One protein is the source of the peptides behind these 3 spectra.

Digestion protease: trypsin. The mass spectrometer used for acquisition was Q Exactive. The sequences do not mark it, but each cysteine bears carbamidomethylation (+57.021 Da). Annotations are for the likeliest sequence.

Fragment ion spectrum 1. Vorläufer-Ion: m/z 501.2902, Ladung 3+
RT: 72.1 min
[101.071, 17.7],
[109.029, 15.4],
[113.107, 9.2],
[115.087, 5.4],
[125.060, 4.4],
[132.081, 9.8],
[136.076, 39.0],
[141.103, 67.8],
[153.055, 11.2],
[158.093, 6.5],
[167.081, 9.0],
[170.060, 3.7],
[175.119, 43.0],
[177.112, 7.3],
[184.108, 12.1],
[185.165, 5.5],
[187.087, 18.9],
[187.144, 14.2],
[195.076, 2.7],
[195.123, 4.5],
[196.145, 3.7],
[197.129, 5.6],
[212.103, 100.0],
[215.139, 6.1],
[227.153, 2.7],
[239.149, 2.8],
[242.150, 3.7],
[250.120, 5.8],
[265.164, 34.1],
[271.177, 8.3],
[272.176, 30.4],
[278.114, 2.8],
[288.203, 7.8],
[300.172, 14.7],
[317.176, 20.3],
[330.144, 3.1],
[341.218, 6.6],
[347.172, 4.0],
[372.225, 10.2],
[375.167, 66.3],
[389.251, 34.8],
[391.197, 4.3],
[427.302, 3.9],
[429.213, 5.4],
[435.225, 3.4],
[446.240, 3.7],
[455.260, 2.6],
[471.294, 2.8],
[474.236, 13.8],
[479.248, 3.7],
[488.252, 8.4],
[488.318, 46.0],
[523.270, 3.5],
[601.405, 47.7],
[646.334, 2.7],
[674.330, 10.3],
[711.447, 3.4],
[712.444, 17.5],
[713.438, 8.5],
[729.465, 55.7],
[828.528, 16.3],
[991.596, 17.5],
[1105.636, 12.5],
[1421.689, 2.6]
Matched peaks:
y1: 175.12
y2: 288.20
y3: 389.25
y4: 488.32
y5: 601.41
y6: 729.47
y7: 828.53
y8: 991.60
y9: 1105.64
b2: 300.17
b5: 674.33
y1-NH3: 158.09
y2-NH3: 271.18
y3-NH3: 372.23
y4-NH3: 471.29
y6-H2O: 711.45
a2: 272.18
a5: 646.33
internal PN-CO: 184.11
internal TL-CO: 187.14
internal TL-H2O: 197.13
internal PN: 212.10
internal TL: 215.14
internal QL: 242.15
internal NY-CO: 250.12
internal NY: 278.11
internal VQL: 341.22
internal PNY: 375.17
internal YVQ: 391.20
internal PNYV: 474.24
Imm-Q: 101.07
Imm-Y: 136.08
Putative peptide: LWPNYVQLVTLR [98%]

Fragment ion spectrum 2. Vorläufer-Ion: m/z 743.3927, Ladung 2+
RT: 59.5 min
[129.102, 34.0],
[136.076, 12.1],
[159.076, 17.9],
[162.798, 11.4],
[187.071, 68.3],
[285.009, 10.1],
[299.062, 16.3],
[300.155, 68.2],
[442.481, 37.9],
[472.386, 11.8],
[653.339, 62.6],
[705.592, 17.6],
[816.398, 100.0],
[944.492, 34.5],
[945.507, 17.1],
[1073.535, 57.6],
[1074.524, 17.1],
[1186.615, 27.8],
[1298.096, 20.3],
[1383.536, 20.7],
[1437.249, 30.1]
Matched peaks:
y5: 653.34
y6: 816.40
y7: 944.49
y8: 1073.54
y9: 1186.62
b2: 187.07
b3: 300.16
a2: 159.08
Imm-Y: 136.08
Putative peptide: DALIEKYPFFSR [99%]

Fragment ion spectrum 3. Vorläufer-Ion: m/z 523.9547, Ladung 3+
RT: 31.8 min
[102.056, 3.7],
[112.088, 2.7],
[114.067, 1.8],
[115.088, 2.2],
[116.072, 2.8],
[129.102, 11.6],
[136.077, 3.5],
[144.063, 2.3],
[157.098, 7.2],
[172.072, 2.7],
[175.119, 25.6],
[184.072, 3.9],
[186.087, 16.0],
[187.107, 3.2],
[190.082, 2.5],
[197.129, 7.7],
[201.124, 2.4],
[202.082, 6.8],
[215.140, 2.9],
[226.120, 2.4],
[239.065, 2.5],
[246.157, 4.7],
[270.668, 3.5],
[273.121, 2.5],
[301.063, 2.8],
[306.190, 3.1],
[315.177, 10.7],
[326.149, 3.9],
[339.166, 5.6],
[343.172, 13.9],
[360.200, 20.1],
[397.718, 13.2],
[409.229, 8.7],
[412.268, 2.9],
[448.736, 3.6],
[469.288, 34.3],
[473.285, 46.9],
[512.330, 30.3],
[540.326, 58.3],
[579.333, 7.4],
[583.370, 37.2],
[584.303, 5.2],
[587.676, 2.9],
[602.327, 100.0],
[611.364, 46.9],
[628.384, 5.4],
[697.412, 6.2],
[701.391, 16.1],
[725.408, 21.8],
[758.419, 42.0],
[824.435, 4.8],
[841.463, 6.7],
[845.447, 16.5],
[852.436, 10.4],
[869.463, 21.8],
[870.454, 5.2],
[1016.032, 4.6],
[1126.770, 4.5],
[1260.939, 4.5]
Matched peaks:
y1: 175.12
y2: 246.16
y3: 360.20
y4: 473.29
y5: 602.33
y6: 701.39
y7: 758.42
y8: 845.45
b4: 412.27
b5: 469.29
b6: 540.33
b6++: 270.67
b7: 611.36
b8: 725.41
b10: 869.46
y3-NH3: 343.17
b9-H2O++: 397.72
b10-NH3: 852.44
a6: 512.33
a7: 583.37
a8: 697.41
a10: 841.46
internal VG-CO: 129.10
internal VG: 157.10
internal NS-H2O: 184.07
internal AN: 186.09
internal NS: 202.08
internal ANS: 273.12
Imm-E: 102.06
Imm-R-NH3: 112.09
Putative peptide: RVGVGAANSGVELNAR [99%]

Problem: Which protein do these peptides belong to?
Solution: TAXI family TRAP transporter solute receptor (HMPREF9195_02351, A0AA87TDX4, Treponema medium).

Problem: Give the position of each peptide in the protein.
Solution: LWPNYVQLVTLR (127-138), RVGVGAANSGVELNAR (152-167), DALIEKYPFFSR (233-244).

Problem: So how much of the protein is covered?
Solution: Sequence coverage: 40/334 residues, 12%.